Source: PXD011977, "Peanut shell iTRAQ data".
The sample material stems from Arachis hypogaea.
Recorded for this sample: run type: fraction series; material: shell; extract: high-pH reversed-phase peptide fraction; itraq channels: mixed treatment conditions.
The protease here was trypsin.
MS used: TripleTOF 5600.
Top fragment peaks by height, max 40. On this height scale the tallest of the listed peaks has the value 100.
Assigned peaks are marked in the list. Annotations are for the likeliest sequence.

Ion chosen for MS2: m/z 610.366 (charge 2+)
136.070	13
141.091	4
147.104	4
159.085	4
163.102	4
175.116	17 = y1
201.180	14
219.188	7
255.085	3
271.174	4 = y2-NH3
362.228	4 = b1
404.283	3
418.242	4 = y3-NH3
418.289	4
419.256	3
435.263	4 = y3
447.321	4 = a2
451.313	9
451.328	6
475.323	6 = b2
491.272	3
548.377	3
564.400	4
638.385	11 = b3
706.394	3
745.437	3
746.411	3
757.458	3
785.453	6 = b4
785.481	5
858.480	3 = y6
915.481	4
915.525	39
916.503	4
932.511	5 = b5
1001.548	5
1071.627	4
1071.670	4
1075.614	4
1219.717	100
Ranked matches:
- [+304.2054]-GLYFFLR - 0.99
Modified residues: an iTRAQ 8-plex tag on the N-terminus | Bonds covered: 6 of 6 | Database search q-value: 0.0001 | Protein: Beta-galactosidase (Ahy_B03g068786, A0A445AAT1) | Position in protein: 216-222 | Taxon: Arachis hypogaea | Residues the ladder does not order: none